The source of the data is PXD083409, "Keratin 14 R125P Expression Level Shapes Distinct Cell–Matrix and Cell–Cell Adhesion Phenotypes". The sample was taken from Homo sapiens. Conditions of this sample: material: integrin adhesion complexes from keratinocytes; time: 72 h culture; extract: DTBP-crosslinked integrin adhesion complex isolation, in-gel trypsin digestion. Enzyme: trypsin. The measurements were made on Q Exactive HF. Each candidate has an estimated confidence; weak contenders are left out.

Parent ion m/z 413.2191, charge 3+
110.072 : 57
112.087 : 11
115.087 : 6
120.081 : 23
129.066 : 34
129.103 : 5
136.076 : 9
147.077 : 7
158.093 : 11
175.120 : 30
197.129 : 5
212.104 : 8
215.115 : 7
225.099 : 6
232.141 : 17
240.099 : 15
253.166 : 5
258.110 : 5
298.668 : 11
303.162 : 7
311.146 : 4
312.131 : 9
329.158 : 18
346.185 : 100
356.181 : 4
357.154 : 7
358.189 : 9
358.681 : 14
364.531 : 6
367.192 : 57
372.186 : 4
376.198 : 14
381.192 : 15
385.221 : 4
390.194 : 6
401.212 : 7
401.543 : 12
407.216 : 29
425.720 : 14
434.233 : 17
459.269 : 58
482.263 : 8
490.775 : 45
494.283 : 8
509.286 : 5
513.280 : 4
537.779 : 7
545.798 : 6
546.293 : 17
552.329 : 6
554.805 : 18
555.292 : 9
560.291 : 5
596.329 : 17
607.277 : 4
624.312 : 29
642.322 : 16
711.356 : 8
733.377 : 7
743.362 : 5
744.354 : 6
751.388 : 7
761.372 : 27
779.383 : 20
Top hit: EQIRDHINGR
Est. probability: 99%
Molecular formula: C50H84N20O17; Theoretical neutral mass: 1236.6323 Da; Precursor mass error: +2.5 ppm; Bond coverage: 9 of 9; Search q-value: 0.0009; Protein match: Laminin subunit beta-3 (LAMB3, Q13751); Taxon: Homo sapiens; Peptide ends: one end was not made by the enzyme; Residues whose order the peaks leave open: none
Fragment matches:
- 175.120: y1
- 232.141: y2
- 346.185: y3
- 459.269: y4
- 596.329: y5
- 298.668: y5++
- 711.356: y6
- 356.181: y6++
- 434.233: y7++
- 490.775: y8++
- 554.805: y9++
- 258.110: b2
- 642.322: b5
- 779.383: b6
- 390.194: b6++
- 158.093: y1-NH3
- 215.115: y2-NH3
- 329.158: y3-NH3
- 425.720: y7-NH3++
- 482.263: y8-NH3++
- 545.798: y9-H2O++
- 546.293: y9-NH3++
- 240.099: b2-H2O
- 509.286: b4-H2O
- 624.312: b5-H2O
- 761.372: b6-H2O
- 381.192: b6-H2O++
- 751.388: a6
- 407.216: precursor-H2O+++
- 385.221: int IRD
- 513.280: int QIRD
- 110.072: imm(H)
- 112.087: imm(R-NH3)